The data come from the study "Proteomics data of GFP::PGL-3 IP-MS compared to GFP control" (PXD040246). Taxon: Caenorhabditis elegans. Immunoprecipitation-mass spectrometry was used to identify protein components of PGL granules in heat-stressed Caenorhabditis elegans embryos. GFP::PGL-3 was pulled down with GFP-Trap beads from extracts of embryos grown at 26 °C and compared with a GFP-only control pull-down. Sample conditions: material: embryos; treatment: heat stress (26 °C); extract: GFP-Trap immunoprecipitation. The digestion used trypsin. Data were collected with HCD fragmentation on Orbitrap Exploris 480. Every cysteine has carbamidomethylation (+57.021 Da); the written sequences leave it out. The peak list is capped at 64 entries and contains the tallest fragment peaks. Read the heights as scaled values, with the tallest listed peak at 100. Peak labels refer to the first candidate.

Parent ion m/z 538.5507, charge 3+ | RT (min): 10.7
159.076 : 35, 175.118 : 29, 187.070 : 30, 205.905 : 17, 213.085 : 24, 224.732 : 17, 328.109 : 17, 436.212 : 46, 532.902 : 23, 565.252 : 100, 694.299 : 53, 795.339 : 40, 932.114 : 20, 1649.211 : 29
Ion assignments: y1 (175.12), y4 (436.21), y5 (565.25), y6 (694.30), y7 (795.34), b2 (187.07), a2 (159.08)
Rank 1: ADSEESAETEESSSR
Reliability: highly likely
Modified residues: none | Monoisotopic mass: 1612.6336 Da | Precursor mass error: -2.1 ppm | Explained intensity: 69% | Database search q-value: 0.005 | Neutral mass: 1612.630 Da | Residues the ladder does not order: A1-D2, S3-E8